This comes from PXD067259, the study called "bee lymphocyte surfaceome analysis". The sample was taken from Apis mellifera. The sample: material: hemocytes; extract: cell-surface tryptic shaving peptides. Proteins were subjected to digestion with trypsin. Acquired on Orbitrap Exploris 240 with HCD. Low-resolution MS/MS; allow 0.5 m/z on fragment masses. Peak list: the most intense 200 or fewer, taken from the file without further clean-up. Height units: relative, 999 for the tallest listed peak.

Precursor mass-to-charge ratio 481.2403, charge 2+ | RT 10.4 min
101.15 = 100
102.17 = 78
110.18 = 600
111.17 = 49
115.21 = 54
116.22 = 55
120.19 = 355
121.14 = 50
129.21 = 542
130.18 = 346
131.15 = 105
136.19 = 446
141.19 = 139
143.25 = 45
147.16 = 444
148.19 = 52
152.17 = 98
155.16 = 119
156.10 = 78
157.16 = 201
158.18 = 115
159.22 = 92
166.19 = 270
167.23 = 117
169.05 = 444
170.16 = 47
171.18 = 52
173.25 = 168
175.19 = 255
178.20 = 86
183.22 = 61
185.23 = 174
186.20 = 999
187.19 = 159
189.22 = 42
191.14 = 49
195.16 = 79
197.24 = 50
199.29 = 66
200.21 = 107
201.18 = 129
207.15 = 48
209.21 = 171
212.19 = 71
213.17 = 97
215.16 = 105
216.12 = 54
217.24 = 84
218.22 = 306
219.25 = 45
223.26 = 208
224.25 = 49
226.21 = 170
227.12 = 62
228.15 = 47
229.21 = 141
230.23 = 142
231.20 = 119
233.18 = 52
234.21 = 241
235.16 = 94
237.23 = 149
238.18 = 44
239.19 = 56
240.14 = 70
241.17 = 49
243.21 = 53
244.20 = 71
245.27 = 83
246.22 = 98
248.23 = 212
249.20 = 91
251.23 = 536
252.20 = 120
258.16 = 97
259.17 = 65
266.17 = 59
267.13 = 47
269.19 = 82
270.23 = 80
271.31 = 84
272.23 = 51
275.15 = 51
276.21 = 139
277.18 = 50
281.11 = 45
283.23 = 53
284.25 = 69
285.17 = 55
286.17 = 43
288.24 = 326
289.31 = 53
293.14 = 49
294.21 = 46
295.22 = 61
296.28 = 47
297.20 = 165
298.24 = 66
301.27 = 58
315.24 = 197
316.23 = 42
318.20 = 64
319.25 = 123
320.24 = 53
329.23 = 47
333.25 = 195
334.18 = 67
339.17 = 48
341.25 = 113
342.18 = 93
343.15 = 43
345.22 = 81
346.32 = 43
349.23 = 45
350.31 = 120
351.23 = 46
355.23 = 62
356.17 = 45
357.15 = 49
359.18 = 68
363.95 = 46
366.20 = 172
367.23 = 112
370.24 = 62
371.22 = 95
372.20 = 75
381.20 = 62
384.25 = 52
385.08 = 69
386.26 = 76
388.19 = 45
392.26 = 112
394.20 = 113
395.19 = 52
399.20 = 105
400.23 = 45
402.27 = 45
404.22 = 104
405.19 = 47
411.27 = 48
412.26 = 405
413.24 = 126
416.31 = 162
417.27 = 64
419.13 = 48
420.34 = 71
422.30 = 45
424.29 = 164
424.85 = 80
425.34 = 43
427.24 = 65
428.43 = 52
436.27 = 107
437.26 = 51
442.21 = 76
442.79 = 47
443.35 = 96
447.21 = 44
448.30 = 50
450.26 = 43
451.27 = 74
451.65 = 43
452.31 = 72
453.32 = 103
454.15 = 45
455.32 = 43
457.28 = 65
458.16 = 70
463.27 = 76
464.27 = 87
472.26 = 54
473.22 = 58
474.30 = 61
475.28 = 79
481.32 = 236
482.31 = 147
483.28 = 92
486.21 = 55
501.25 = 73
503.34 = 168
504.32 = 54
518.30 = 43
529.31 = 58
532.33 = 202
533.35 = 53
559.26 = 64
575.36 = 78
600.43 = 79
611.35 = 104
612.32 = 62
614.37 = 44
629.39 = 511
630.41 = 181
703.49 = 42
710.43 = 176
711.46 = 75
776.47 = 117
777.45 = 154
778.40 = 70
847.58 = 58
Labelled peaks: 120.19 immonium F, 129.21 y1-H2O, 147.16 y1, 169.05 b2-NH3, 186.20 b2, 200.21 y2-H2O, 201.18 y2-NH3, 218.22 y2, 333.25 y3 or b3, 402.27 a4, 404.22 y4, 412.26 b4-H2O, 457.28 y5-H2O, 475.28 y5, 532.33 y6, 533.35 y6 iso1, 611.35 b7-H2O or y7-H2O, 629.39 y7, 630.41 y7 iso1, 776.47 y8
Peptide candidates:
1. GQFPGAADAK, probability 99%
Molecular formula: C42H64N12O14 | Calculated mass: 960.4665 Da | Explained intensity: 24% | Bonds covered: 7 of 9 | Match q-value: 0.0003 | Source protein: Laminin subunit alpha (LOC412663, A0A7M7MR84) | Protein positions: 1167-1176 | Organism: Apis mellifera